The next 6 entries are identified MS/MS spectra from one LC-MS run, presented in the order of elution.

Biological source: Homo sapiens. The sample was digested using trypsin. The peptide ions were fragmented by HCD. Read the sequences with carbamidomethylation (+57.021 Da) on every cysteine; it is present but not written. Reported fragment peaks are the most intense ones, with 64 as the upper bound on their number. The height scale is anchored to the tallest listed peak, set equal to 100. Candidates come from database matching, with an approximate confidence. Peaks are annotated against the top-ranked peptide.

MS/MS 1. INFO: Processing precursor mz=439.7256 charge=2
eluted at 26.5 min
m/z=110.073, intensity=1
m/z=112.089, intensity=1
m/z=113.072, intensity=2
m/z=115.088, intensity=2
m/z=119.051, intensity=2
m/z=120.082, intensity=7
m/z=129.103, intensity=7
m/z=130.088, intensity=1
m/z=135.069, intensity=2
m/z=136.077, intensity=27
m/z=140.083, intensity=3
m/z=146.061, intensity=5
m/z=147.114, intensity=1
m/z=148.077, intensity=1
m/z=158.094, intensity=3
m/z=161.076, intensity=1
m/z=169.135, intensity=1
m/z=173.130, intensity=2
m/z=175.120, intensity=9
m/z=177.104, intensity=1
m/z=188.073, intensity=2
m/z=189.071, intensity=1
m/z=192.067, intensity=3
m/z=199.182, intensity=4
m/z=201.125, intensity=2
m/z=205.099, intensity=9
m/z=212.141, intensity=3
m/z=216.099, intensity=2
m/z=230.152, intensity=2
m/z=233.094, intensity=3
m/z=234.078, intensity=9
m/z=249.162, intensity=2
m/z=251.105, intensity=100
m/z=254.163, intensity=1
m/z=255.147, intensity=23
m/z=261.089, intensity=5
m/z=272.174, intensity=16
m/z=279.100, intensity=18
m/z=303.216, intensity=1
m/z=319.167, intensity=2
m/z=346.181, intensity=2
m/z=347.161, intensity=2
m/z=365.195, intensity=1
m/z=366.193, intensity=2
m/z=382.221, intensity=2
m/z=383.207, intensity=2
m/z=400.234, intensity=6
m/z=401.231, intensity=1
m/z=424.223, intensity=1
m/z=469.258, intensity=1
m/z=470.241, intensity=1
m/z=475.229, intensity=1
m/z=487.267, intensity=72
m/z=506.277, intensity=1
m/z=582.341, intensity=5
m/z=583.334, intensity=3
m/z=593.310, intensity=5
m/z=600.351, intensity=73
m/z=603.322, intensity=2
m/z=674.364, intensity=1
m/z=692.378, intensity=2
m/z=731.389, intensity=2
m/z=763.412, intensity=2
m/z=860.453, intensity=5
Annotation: {"y1": 175.120, "y2": 272.174, "y3": 400.234, "y4": 487.267, "y5": 600.351, "y6": 763.412, "b2": 279.100, "y1-NH3": 158.094, "y2-H2O": 254.163, "y2-NH3": 255.147, "y3-H2O": 382.221, "y3-NH3": 383.207, "y4-H2O": 469.258, "y4-NH3": 470.241, "y5-H2O": 582.341, "b2-H2O": 261.089, "a2": 251.105, "internal-LS-CO": 173.130, "internal-LS": 201.125, "internal-SQ": 216.099, "imm. R-NH3": 112.089, "imm. Y": 136.077}
Peptide: N[Deamidated]YLSQPR
Confidence in the match: near certain
Could also be: none in contention
Precursor mass error: +8.3 ppm
Precursor neutral mass: 877.437 Da

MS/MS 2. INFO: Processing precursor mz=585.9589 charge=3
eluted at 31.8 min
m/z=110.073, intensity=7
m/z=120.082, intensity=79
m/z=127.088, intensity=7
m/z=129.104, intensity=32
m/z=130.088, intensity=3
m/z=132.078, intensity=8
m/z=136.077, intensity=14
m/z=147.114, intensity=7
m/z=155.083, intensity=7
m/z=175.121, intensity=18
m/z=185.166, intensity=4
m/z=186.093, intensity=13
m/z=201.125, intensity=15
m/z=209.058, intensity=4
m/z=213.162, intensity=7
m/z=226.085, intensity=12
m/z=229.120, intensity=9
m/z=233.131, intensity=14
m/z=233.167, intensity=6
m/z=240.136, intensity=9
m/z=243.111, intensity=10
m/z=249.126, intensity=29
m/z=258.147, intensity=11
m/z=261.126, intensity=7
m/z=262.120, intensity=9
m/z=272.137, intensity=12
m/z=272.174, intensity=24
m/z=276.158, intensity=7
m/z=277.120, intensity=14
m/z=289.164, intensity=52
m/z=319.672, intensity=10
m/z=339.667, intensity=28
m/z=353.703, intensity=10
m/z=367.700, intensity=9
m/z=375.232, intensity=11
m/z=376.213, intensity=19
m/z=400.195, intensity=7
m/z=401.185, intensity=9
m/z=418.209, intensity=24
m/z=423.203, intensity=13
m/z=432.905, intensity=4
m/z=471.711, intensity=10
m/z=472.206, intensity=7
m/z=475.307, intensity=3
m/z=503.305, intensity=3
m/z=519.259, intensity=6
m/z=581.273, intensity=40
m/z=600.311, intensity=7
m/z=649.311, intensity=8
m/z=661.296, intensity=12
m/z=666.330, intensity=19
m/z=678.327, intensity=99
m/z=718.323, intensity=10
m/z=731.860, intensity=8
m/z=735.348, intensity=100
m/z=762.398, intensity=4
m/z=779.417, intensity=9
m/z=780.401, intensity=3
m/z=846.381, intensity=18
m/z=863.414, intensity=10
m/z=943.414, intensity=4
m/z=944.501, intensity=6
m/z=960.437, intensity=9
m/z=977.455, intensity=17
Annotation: {"y1": 175.121, "y2": 289.164, "y3": 418.209, "y4": 581.273, "y5": 678.327, "y5^2": 339.667, "y6": 735.348, "y7": 863.414, "y8": 977.455, "b2": 277.120, "b4": 519.259, "b5": 666.330, "b6": 779.417, "y2-NH3": 272.137, "y3-H2O": 400.195, "y3-NH3": 401.185, "y5-NH3": 661.296, "y6-NH3": 718.323, "y7-NH3": 846.381, "y7-H2O^2": 423.203, "y12-NH3^2": 731.860, "a2": 249.126, "internal-GP-CO": 127.088, "internal-GP": 155.083, "internal-PY-CO": 233.131, "internal-EK-H2O": 240.136, "internal-NQ": 243.111, "internal-EK": 258.147, "internal-PY": 261.126, "internal-NF": 262.120, "internal-KNFI": 503.305, "imm. F": 120.082, "imm. Y": 136.077}
Peptide: FEKNFINQGPYENR
Confidence in the match: near certain
Could also be: none in contention
Precursor mass error: +9.8 ppm
Precursor neutral mass: 1754.855 Da

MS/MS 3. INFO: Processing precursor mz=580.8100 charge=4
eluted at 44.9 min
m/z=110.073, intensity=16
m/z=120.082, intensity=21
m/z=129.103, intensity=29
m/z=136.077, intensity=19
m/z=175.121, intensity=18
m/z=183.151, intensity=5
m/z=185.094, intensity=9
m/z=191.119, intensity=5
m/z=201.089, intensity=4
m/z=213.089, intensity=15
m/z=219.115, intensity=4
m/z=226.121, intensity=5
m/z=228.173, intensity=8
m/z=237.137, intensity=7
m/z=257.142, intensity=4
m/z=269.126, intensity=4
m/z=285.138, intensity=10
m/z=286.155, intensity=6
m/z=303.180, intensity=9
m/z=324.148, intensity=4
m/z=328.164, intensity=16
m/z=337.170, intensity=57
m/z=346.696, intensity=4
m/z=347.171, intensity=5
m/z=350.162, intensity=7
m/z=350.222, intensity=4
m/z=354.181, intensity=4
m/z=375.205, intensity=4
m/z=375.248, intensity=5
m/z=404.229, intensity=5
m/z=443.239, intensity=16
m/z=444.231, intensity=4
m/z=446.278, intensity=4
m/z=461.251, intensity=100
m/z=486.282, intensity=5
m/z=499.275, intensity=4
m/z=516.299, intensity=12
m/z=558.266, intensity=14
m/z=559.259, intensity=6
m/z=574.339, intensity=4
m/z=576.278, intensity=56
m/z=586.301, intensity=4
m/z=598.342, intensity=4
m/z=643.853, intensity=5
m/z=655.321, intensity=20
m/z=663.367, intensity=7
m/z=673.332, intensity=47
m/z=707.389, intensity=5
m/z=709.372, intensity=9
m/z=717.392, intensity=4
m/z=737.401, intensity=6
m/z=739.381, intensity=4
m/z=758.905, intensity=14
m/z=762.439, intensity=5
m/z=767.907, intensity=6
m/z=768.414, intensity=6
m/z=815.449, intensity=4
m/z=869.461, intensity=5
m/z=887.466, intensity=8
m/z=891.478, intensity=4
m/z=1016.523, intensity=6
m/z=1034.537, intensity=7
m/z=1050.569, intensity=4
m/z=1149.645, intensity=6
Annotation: {"y1": 175.121, "y2": 303.180, "y3": 404.229, "y4": 461.251, "y5": 576.278, "y6": 673.332, "y6^2": 337.170, "y8": 887.466, "y9": 1034.537, "y10^2": 586.301, "b2": 228.173, "b4": 446.278, "b5": 574.339, "b6": 737.401, "b9": 1050.569, "b10": 1149.645, "b11^2": 643.853, "b12^2": 717.392, "b13^2": 767.907, "y2-NH3": 286.155, "y4-H2O": 443.239, "y5-H2O": 558.266, "y6-H2O": 655.321, "y6-H2O^2": 328.164, "y8-H2O": 869.461, "y9-H2O": 1016.523, "b13-H2O^2": 758.905, "b14-H2O^2": 815.449, "internal-PD-CO": 185.094, "internal-FA-CO": 191.119, "internal-AE": 201.089, "internal-PD": 213.089, "internal-FA": 219.115, "internal-VH": 237.137, "internal-HF-CO": 257.142, "internal-HF": 285.138, "internal-FAQ": 347.171, "internal-IVH": 350.222, "imm. H": 110.073, "imm. F": 120.082, "imm. Y": 136.077, "b13^2 M+1": 768.414}
Peptide: VKFAQYAEIVHFTLPDGTQR
Confidence in the match: near certain
Could also be: none in contention
Precursor mass error: +4.2 ppm
Precursor neutral mass: 2319.211 Da

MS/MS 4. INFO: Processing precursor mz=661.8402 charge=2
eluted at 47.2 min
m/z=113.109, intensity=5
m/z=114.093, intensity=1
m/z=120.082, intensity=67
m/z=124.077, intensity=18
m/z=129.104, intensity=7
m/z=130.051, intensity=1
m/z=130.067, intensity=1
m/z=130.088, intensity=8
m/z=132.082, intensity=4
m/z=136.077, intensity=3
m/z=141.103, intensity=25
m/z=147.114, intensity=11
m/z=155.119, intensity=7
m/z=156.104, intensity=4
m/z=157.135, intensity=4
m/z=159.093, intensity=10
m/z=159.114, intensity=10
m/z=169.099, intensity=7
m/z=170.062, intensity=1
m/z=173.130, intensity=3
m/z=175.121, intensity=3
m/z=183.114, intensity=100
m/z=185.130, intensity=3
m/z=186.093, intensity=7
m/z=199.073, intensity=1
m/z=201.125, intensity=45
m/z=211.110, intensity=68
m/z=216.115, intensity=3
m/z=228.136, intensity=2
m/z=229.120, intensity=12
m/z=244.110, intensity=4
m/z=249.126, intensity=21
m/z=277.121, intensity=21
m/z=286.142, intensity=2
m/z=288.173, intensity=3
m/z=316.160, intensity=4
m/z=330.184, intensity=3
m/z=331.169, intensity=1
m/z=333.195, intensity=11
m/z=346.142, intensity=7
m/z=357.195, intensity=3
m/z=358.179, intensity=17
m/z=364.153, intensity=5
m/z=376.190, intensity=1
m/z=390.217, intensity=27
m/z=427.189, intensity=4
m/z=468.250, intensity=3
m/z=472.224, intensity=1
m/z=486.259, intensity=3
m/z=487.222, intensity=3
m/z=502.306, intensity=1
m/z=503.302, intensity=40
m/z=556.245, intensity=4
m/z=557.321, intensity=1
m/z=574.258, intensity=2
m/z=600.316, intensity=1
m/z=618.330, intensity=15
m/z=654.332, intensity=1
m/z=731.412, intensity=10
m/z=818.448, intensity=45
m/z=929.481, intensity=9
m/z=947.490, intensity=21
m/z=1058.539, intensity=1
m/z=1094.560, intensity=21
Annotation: {"y1": 147.114, "y2": 333.195, "y3": 390.217, "y4": 503.302, "y5": 618.330, "y6": 731.412, "y7": 818.448, "y8": 947.490, "y9": 1094.560, "b1": 130.051, "b2": 229.120, "b3": 376.190, "y1-H2O": 129.104, "y1-NH3": 130.088, "y5-H2O": 600.316, "y8-H2O": 929.481, "b2-H2O": 211.110, "b3-H2O": 358.179, "b4-H2O": 487.222, "b5-H2O": 574.258, "a2": 201.125, "internal-GW-CO": 216.115, "internal-GW": 244.110, "internal-FE-CO": 249.126, "internal-FE": 277.121, "internal-DLG": 286.142, "internal-FES-H2O": 346.142, "internal-LGW": 357.195, "internal-FES": 364.153, "internal-DLGW": 472.224, "imm. F": 120.082, "imm. W": 159.093}
Peptide: [Acetyl]-SVFESLDLGWK
Confidence in the match: near certain
Could also be: none in contention
Precursor mass error: +7.9 ppm
Precursor neutral mass: 1321.666 Da

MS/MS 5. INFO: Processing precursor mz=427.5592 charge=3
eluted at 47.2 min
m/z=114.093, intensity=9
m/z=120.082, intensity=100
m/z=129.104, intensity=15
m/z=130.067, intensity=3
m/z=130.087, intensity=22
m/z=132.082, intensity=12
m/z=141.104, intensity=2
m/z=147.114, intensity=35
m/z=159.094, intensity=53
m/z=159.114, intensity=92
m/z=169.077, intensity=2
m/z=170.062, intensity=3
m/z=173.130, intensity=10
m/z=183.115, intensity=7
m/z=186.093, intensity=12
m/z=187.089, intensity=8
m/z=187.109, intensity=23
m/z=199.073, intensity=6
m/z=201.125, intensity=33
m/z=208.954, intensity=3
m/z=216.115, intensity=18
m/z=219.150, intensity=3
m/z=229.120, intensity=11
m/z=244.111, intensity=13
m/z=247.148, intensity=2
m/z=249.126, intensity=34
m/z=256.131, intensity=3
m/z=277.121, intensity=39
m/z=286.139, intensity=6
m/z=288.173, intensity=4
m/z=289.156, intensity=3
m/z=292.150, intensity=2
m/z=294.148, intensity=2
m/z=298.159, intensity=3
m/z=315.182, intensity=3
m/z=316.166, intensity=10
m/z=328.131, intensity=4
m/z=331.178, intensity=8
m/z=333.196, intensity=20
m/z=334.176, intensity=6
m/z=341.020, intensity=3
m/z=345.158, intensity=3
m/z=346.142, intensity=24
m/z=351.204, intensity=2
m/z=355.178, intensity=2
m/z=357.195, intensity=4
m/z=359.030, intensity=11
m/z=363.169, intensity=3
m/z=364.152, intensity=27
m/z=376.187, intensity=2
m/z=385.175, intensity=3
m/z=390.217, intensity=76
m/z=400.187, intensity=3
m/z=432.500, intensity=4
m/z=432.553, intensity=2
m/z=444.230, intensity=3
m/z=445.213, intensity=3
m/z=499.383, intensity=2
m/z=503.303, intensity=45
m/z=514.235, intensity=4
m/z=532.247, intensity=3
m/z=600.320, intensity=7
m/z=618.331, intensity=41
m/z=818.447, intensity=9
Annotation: {"y1": 147.114, "y2": 333.196, "y3": 390.217, "y4": 503.303, "y5": 618.331, "y7": 818.447, "b2": 187.109, "b3": 334.176, "y1-H2O": 129.104, "y1-NH3": 130.087, "y2-H2O": 315.182, "y5-H2O": 600.320, "b3-H2O": 316.166, "b4-H2O": 445.213, "b5-H2O": 532.247, "a2": 159.114, "internal-SL-CO": 173.130, "internal-SL-H2O": 183.115, "internal-SL": 201.125, "internal-GW-CO": 216.115, "internal-VF-CO": 219.150, "internal-LD": 229.120, "internal-GW": 244.111, "internal-VF": 247.148, "internal-FE-CO": 249.126, "internal-FE": 277.121, "internal-FES-H2O": 346.142, "internal-LGW": 357.195, "internal-FES": 364.152, "internal-VFE": 376.187, "imm. F": 120.082, "imm. W": 159.094}
Peptide: SVFESLDLGWK
Confidence in the match: near certain
Could also be: none in contention
Precursor mass error: +8.5 ppm
Precursor neutral mass: 1279.656 Da

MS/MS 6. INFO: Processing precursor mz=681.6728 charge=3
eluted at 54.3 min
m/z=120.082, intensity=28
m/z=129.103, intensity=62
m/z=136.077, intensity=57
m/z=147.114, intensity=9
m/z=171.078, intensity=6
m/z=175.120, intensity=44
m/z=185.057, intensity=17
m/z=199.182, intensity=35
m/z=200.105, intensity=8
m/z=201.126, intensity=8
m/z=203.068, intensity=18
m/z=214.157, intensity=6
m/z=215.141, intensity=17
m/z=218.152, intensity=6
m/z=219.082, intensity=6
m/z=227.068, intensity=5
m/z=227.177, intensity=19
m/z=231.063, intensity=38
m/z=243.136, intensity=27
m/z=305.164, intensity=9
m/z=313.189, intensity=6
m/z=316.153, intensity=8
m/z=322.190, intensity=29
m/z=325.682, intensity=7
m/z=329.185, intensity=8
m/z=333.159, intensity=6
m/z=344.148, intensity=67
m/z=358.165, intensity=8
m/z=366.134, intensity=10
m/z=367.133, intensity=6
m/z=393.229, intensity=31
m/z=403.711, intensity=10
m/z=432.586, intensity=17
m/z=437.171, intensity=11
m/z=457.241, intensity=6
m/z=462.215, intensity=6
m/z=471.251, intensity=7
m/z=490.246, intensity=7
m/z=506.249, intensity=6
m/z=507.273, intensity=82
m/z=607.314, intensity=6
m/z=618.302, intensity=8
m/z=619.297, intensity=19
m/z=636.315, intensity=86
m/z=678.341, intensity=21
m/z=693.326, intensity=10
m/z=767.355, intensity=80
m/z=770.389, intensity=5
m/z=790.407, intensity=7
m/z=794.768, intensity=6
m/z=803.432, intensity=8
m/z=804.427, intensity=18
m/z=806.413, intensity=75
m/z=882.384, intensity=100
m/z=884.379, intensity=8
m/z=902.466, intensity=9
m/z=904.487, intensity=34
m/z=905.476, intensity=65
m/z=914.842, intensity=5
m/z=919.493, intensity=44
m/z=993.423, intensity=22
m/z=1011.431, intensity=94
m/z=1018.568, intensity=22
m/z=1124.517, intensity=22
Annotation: {"y1": 175.120, "y2": 322.190, "y3": 393.229, "y4": 507.273, "y5": 636.315, "y6": 767.355, "y7": 882.384, "y8": 1011.431, "y9": 1124.517, "y10^2": 619.297, "b5": 607.314, "b6": 678.341, "b7": 806.413, "b7^2": 403.711, "b8": 919.493, "y2-NH3": 305.164, "y4-NH3": 490.246, "y8-H2O": 993.423, "b8-NH3": 902.466, "internal-SD-H2O": 185.057, "internal-LL-CO": 199.182, "internal-AQ": 200.105, "internal-SD": 203.068, "internal-LE-CO": 215.141, "internal-LL": 227.177, "internal-LE": 243.136, "internal-AQL": 313.189, "internal-NAF": 333.159, "internal-LED": 358.165, "internal-SDY": 366.134, "internal-SDYA": 437.171, "internal-LLED": 471.251, "imm. F": 120.082, "imm. Y": 136.077}
Peptide: IKSDYAQLLEDMQ[Deamidated]NAFR
Confidence in the match: near certain
Could also be: none in contention
Precursor mass error: +9.1 ppm
Precursor neutral mass: 2041.997 Da